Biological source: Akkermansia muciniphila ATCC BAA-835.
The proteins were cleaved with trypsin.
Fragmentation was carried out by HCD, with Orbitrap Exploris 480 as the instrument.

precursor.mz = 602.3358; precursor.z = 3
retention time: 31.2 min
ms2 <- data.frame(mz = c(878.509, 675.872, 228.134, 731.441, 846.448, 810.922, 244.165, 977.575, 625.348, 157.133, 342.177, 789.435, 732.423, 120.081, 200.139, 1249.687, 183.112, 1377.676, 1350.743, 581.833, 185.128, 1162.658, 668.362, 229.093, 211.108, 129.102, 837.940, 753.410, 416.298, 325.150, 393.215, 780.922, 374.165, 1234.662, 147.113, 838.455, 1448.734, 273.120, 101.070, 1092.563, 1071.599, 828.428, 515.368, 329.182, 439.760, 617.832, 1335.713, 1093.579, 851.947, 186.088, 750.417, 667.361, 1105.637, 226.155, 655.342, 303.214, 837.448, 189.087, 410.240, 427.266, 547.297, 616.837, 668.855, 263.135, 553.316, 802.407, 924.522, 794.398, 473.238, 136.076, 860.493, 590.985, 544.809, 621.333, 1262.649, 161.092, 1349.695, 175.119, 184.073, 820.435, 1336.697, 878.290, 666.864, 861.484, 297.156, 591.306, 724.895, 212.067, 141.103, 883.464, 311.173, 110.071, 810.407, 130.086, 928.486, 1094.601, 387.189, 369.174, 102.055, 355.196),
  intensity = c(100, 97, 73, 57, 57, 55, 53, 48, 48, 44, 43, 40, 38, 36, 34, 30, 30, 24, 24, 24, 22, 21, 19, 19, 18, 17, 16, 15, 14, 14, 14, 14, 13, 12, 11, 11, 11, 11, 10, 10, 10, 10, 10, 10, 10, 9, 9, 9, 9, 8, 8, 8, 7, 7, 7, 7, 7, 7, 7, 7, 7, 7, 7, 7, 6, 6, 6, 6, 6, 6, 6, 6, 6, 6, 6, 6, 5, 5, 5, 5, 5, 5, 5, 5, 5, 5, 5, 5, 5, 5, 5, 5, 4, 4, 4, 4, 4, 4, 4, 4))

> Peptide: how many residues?
A total of 16 residues.

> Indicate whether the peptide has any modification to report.
No reportable modification.

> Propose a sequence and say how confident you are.
1. LNNLTSGQVFESVLRK | 0.99

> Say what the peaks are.
147.113: y1
303.214: y2
416.298: y3
515.368: y4
731.441: y6
878.509: y7
439.760: y7++
977.575: y8
1105.637: y9
1162.658: y10
581.833: y10++
1249.687: y11
625.348: y11++
1350.743: y12
675.872: y12++
789.435: y14++
228.134: b2
342.177: b3
828.428: b8
129.102: y1-H2O
130.086: y1-NH3
860.493: y7-H2O
861.484: y7-NH3
544.809: y9-NH3++
616.837: y11-NH3++
666.864: y12-H2O++
667.361: y12-NH3++
780.922: y14-NH3++
837.448: y15-H2O++
837.940: y15-NH3++
211.108: b2-NH3
325.150: b3-NH3
810.407: b8-H2O
200.139: a2
161.092: internal TS-CO
186.088: internal GQ
189.087: internal TS
229.093: internal NN
273.120: internal SGQ
311.173: internal NLT-H2O
329.182: internal NLT
374.165: internal TSGQ
101.070: Q immonium
102.055: E immonium
120.081: F immonium